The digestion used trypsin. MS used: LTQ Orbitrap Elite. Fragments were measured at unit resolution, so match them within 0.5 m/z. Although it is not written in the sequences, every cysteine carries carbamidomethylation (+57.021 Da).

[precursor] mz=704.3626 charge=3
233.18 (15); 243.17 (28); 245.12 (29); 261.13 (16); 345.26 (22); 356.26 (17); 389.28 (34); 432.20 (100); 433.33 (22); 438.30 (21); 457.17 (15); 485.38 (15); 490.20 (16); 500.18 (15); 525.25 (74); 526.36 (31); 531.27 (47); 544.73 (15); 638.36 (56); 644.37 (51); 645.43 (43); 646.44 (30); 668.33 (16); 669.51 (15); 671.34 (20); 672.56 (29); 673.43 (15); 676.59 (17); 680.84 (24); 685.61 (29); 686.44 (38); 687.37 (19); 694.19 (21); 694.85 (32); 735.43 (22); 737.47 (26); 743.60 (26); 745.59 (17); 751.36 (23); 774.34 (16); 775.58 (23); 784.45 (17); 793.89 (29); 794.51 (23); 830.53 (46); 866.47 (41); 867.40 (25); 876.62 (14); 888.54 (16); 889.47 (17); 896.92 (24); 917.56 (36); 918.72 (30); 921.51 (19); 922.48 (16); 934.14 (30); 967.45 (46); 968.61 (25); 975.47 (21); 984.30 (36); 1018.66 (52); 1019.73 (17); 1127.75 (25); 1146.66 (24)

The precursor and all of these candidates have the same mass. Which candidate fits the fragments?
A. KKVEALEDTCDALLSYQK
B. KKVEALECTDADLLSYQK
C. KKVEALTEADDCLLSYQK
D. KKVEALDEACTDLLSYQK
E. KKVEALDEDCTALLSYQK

Selected: D, KKVEALDEACTDLLSYQK. Tally of matched b and y ions: 14 for A, 15 for B, 13 for C, 19 for D and 15 for E.

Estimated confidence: 99%
Explained peaks: 438.30 y3 +YQK | 525.25 y4 +S | 638.36 y5 +L | 751.36 y6 +L | 866.47 y7 +D | 967.45 y8 +T | 356.26 b3 +KKV | 485.38 b4 +E | 243.17 b4²⁺ | 784.45 b7 +ALD | 680.84 b12²⁺ | 737.47 b13²⁺ +L | 793.89 b14²⁺ +L | 526.36 y4 iso1 | 867.40 y7 iso1 | 968.61 y8 iso1